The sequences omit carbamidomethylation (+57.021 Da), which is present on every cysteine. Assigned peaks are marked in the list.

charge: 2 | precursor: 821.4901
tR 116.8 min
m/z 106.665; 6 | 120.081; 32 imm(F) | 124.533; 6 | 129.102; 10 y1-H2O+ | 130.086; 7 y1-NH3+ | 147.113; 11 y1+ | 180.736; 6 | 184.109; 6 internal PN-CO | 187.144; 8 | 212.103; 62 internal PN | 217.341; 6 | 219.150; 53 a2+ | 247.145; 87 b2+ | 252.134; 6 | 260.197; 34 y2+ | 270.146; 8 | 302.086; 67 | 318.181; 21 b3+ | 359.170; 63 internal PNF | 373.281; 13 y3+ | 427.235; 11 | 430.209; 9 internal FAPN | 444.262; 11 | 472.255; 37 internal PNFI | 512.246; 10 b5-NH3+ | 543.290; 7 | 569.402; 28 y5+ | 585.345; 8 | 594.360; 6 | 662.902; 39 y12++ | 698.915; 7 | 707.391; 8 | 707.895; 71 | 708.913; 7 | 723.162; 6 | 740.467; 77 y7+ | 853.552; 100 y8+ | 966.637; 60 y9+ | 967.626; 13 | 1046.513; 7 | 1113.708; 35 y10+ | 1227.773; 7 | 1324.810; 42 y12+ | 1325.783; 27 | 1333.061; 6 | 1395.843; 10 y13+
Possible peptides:
#1 VFAPNFILGNPVILK (0.99)
Molecular formula: C81H128N18O18
Monoisotopic mass: 1640.9654 Da
Error: +0.2 ppm
Bonds covered: 10 of 14
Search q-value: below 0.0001
Precursor neutral mass: 1640.966 Da

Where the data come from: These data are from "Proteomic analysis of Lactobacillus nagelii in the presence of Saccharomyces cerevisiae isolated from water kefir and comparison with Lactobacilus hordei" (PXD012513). Sample conditions: organism: Liquorilactobacillus hordei; strain: TMW 1.1822; material: whole culture cells; treatment: none (single culture); time: 10 hour; medium: water kefir medium. Enzyme used for proteolysis: trypsin. Spectra from Q Exactive HF, fragmentation method HCD.